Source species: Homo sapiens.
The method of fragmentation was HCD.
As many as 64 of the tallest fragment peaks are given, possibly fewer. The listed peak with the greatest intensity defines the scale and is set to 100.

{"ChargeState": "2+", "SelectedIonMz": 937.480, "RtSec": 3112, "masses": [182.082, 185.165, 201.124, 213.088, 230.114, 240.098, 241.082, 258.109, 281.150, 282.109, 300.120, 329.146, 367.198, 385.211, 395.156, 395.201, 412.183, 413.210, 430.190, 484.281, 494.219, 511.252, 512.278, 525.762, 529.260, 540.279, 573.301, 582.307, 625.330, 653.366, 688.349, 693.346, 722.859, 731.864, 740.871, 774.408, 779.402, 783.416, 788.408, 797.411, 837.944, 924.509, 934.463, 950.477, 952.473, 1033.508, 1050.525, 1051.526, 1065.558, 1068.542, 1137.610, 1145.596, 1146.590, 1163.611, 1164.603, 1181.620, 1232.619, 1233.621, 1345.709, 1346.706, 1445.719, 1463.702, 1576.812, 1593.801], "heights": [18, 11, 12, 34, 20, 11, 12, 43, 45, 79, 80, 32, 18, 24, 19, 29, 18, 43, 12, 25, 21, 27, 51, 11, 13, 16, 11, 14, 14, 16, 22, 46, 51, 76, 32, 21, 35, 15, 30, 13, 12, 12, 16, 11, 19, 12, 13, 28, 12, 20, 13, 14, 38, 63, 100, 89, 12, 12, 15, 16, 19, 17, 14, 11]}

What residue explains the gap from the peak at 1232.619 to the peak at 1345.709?
The gap amounts to 113.090; the matching residue is leucine or isoleucine (L/I) at residue mass 113.084.

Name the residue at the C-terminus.
Y = tyrosine.

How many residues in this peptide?
17 residues.

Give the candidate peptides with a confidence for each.
1) QEATVLTSHTLPDSLVY - 99%

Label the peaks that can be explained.
182.082	y1
281.150	y2
693.346	y6
1232.619	y11
1345.709	y12
258.109	b2
329.146	b3
430.190	b4
529.260	b5
1068.542	b10
1181.620	b11
740.871	b14^2+
1593.801	b15
797.411	b15^2+
240.098	b2-H2O
241.082	b2-NH3
412.183	b4-H2O
511.252	b5-H2O
1050.525	b10-H2O
525.762	b10-H2O^2+
1163.611	b11-H2O
1164.603	b11-NH3
582.307	b11-H2O^2+
688.349	b13-H2O^2+
1463.702	b14-NH3
731.864	b14-H2O^2+
837.944	b16-H2O^2+
230.114	a2
201.124	internal TV
213.088	internal PD
282.109	internal PDS-H2O
300.120	internal PDS
1233.621	y11 isotope
1346.706	y12 isotope